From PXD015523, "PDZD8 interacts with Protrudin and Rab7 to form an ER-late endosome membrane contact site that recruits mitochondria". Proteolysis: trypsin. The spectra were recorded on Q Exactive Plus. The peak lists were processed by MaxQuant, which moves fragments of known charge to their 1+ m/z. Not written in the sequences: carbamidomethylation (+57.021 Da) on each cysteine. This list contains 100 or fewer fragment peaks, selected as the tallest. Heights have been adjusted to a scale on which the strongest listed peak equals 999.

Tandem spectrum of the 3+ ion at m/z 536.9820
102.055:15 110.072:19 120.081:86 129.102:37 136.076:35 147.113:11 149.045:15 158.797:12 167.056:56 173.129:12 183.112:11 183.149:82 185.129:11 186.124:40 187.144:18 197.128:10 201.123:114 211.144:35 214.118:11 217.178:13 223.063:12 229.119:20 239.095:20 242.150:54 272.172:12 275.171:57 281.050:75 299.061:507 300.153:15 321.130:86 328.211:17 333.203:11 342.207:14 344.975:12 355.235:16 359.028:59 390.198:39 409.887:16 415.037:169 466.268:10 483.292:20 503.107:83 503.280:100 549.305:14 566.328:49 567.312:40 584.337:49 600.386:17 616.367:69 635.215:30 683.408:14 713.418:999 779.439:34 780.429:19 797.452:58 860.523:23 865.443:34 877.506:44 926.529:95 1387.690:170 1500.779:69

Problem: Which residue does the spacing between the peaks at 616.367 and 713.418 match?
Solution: It works out to 97.051, which fits proline (P) (residue mass 97.053).

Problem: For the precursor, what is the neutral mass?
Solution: It comes to 1607.924 Da, via (m/z − 1.00728) × 3.

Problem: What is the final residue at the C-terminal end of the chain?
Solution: Lysine [K].

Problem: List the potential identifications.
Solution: QLLQTVNVPIIDGAK
Confidence: very high, 99%

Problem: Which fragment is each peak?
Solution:
147.11	y1
275.17	y3
390.20	y4
503.28	y5
616.37	y6
713.42	y7
926.53	y9
242.15	b2
355.24	b3
483.29	b4
584.34	b5
683.41	b6
797.45	b7
129.10	y1-H2O
201.12	y2-NH3
466.27	b4-NH3
566.33	b5-H2O
567.31	b5-NH3
779.44	b7-H2O
780.43	b7-NH3
183.15	internal PI-CO
186.12	internal VN-CO
197.13	internal VP
211.14	internal PI
214.12	internal VN
229.12	internal ID

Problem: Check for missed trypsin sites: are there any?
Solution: Zero missed sites.

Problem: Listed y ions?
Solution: y1, y3, y4, y5, y6, y7 and y9.